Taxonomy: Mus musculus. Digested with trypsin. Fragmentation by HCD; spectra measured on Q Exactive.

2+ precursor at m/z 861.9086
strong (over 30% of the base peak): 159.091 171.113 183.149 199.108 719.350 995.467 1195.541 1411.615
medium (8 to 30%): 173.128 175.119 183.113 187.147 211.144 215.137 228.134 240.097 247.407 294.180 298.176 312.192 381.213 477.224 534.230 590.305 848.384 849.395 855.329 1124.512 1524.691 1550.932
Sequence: TPLSEAEFEEIM(+57.02)NR (confidence 70%); something else (confidence 30%)
Interpreted peaks:
171.113  a2
175.119  y1
183.149  internal PL-CO
199.108  b2
211.144  internal PL
294.180  b3-H2O
298.176  internal PLS
312.192  b3
381.213  b4-H2O
477.224  y3
590.305  y4
719.350  y5
995.467  y7
1124.512  y8
1195.541  y9
1411.615  y11
1524.691  y12